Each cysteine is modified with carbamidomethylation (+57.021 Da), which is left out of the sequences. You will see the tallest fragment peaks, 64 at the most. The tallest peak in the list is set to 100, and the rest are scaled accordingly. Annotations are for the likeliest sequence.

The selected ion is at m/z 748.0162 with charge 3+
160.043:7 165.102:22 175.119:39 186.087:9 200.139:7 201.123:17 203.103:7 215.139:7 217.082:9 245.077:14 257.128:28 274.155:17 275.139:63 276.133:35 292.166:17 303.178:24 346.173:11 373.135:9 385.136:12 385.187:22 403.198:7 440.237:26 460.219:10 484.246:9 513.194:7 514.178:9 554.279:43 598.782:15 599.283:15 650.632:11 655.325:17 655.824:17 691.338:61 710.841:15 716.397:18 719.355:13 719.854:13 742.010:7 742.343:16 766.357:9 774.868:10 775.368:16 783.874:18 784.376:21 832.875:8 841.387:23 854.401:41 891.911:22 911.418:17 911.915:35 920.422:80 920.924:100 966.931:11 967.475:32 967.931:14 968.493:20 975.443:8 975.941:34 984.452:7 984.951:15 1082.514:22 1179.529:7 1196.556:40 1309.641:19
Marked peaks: [(175.119, "y1"), (186.087, "QG internal"), (217.082, "TD internal"), (245.077, "DE internal"), (257.128, "b2-H2O"), (275.139, "b2"), (276.133, "FQ internal"), (303.178, "y2"), (346.173, "y5 2+"), (373.135, "DEQ internal"), (385.187, "b3-H2O"), (403.198, "b3"), (440.237, "y3"), (460.219, "b4"), (484.246, "y7 2+"), (554.279, "y4"), (598.782, "y9 2+"), (599.283, "y9 2+ M+1"), (655.325, "y10 2+"), (655.824, "y10 2+ M+1"), (691.338, "y5"), (710.841, "y11-NH3 2+"), (719.355, "y11 2+"), (719.854, "y11 2+ M+1"), (742.010, "prec-H2O 3+"), (742.343, "prec-NH3 3+"), (774.868, "y12-H2O 2+"), (775.368, "y12-NH3 2+"), (783.874, "y12 2+"), (784.376, "y12 2+ M+1"), (832.875, "y13-NH3 2+"), (841.387, "y13 2+"), (854.401, "y6"), (891.911, "y14 2+"), (911.418, "y15-H2O 2+"), (911.915, "y15-NH3 2+"), (920.422, "y15 2+"), (920.924, "y15 2+ M+1"), (975.443, "y16-H2O 2+"), (975.941, "y16-NH3 2+"), (984.452, "y16 2+"), (984.951, "y16 2+ M+1"), (1082.514, "y8"), (1179.529, "y9-NH3"), (1196.556, "y9"), (1309.641, "y10")]
Call: (fo)-VFQGTDEQLNDLYHNHQR (confidence 85%); something unlisted (confidence 15%)
Calculated monoisotopic mass: 2241.0199 Da | Precursor mass error: +3.1 ppm | Explained intensity: 82% | Bond coverage: 16 of 17 | Protein match: DNA repair protein RAD50 (RAD50, Q92878) | Protein positions: 296-313 | Species: Homo sapiens

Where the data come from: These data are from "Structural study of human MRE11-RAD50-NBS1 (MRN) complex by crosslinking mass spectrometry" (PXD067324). The biological source of the sample is Homo sapiens. Proteins were subjected to digestion with trypsin. The mass spectrometer used for acquisition was Orbitrap Exploris 480. Fragments with a clear isotope pattern were recalculated as singly charged ions.